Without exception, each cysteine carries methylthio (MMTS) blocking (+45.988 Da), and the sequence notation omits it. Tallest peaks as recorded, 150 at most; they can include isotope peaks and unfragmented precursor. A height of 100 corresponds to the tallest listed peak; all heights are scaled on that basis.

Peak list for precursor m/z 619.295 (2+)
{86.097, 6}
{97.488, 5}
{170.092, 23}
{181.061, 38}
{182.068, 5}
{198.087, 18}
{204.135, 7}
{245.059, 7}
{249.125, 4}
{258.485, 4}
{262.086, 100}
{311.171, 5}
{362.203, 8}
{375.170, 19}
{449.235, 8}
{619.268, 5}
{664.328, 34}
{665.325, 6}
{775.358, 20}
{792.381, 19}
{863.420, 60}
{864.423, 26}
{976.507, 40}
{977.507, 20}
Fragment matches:
imm L/I	86.10
b2-64	198.09
y2	204.14
b2-17	245.06
b2	262.09
b3-64	311.17
y4	362.20
b3	375.17
y5	449.24
y7	664.33
y8-17	775.36
y8	792.38
y9	863.42
y9 iso1	864.42
y10	976.51
y10 iso1	977.51
Ranking:
1. NM(+15.99)IAQSQSGTGK (very strong, 99%)
Chemical formula: C48H84N16O20S
Backbone bonds with an ion: 7 of 11
From protein: ATP-dependent RNA helicase DBP5 (DBP5, P20449)
Protein's organism: Saccharomyces cerevisiae
Precursor neutral mass: 1236.575 Da
Order not fixed by the main ion series: N1-M2, S6-Q7, G9-T10, G11-K12

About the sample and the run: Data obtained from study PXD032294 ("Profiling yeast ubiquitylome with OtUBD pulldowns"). Organism: Saccharomyces cerevisiae. Conditions of this sample: material: whole cell lysate, affinity pulldown eluate; medium: YPD; time: mid-exponential phase. The protein sample was treated with trypsin for digestion. Measurements were performed with Q Exactive as the instrument.